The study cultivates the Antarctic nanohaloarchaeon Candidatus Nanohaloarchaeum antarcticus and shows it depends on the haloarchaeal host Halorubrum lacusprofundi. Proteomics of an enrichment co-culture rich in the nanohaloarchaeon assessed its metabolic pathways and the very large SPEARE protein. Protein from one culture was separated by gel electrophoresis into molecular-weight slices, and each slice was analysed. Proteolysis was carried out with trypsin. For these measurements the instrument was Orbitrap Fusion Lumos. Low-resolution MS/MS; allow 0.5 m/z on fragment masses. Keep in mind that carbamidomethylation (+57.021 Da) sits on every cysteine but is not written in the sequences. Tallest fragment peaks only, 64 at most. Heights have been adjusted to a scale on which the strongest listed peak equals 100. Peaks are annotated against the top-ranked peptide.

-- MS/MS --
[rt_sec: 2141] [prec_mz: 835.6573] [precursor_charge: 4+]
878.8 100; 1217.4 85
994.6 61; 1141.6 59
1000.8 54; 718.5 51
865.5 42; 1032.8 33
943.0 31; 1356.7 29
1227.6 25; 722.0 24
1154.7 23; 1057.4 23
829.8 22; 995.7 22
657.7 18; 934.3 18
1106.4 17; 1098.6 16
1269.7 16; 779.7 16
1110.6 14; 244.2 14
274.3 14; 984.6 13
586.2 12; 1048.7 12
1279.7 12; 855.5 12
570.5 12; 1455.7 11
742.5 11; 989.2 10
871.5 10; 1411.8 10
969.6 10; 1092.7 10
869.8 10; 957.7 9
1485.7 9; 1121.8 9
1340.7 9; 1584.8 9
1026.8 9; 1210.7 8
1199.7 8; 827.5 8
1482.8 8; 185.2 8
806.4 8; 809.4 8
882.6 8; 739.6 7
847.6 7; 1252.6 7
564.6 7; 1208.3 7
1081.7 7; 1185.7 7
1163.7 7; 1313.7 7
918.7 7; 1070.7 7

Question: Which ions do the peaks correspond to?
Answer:
| m/z | ion |
|---|---|
| 274.3 | y2 |
| 957.7 | y8 |
| 1070.7 | y9 |
| 564.6 | y10++ |
| 1313.7 | y11 |
| 657.7 | y11++ |
| 722.0 | y12++ |
| 779.7 | y13++ |
| 878.8 | y15++ |
| 943.0 | y16++ |
| 1000.8 | y17++ |
| 1057.4 | y18++ |
| 1121.8 | y19++ |
| 244.2 | b2 |
| 742.5 | b6 |
| 855.5 | b7 |
| 969.6 | b8 |
| 1098.6 | b9 |
| 1227.6 | b10 |
| 1340.7 | b11 |
| 1455.7 | b12 |
| 1584.8 | b13 |
| 1110.6 | y10-NH3 |
| 869.8 | y15-H2O++ |
| 934.3 | y16-H2O++ |
| 1081.7 | b9-NH3 |
| 1210.7 | b10-NH3 |
| 827.5 | a7 |
| 1199.7 | a10 |
| 586.2 | b5 or y15+++ |

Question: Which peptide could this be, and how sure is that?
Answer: DQINDRINEELDEPTDEWGIRVEAVEVR
Match confidence: 99%

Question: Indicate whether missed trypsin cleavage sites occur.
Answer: No cut occurred after R6 and R21, so the count is 2.

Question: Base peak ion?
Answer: The annotation at m/z 878.8 is y15++, which stands for the last 15 residues (PTDEWGIRVEAVEVR), charge 2+.